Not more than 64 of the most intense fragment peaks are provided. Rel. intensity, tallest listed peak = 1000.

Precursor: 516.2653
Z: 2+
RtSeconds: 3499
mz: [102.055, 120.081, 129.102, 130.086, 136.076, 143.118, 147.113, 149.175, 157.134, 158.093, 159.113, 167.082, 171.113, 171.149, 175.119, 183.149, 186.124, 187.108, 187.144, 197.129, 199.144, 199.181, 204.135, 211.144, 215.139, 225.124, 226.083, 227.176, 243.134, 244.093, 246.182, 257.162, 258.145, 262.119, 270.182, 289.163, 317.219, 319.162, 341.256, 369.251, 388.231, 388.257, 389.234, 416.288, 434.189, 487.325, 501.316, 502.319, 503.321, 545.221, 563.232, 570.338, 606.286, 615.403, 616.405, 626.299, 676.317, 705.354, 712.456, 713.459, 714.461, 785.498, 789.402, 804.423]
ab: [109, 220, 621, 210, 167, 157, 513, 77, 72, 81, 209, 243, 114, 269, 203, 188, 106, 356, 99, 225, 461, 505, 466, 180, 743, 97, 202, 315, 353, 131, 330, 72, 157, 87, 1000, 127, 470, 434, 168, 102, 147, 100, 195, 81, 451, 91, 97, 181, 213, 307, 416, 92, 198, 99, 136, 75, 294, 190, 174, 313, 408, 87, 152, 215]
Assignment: ELLIEN(deam)DGK, firm, 99%
Calculated monoisotopic mass: 1030.5183 Da; Error: -2.1 ppm; Share of listed intensity explained: 37%; Backbone bonds with an ion: 7 of 8; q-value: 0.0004
Ions assigned:
147.113: y1
204.135: y2
319.162: y3
434.189: y4
563.232: y5
676.317: y6
789.402: y7
243.134: b2
129.102: y1-H2O
130.086: y1-NH3
186.124: y2-H2O
187.108: y2-NH3
545.221: y5-H2O
225.124: b2-H2O
102.055: a1
215.139: a2

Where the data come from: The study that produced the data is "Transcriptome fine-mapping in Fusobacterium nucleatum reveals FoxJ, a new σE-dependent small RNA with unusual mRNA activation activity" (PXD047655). The sample was obtained from Fusobacterium nucleatum subsp. nucleatum ATCC 23726. Sample details: strain: ATCC 23726; material: cells; genome: NZ_CP028109.1. The proteins underwent trypsin digestion. Instrument = Orbitrap Fusion; fragmentation = HCD.